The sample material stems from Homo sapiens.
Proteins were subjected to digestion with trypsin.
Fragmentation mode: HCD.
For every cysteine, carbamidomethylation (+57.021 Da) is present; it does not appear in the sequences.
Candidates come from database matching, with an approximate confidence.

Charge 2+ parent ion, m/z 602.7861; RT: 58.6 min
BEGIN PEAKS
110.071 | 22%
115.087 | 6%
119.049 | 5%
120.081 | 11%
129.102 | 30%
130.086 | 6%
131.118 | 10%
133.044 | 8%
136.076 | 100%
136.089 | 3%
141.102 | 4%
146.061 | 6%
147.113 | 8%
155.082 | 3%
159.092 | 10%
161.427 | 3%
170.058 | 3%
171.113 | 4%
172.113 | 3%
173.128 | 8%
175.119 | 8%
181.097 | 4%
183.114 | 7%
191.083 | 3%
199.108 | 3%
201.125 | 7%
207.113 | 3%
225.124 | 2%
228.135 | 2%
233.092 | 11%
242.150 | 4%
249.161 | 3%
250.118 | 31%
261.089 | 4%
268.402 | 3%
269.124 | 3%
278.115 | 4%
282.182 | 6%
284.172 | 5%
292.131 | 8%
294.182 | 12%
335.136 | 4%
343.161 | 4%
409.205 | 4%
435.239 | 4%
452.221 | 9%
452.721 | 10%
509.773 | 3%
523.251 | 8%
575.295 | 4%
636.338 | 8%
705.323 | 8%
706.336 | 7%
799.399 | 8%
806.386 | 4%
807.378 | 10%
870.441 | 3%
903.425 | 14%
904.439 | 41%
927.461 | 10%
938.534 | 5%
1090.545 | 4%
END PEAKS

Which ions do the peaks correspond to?
120.081	imm(F)
129.102	y1-H2O+
130.086	y1-NH3+
136.076	imm(Y)
147.113	y1+
250.118	a2+
261.089	b2-NH3+
278.115	b2+
292.131	internal YGA
294.182	y2+
335.136	b3+
343.161	internal IND
409.205	y3+
523.251	y4+
636.338	y5+
799.399	y6+
870.441	y7+
927.461	y8+

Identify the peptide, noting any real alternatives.
* NYGAYINDFK (0.99)

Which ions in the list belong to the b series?
b2 and b3.

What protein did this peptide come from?
Beta-galactosidase (GLB1, P16278), residues 484 to 493.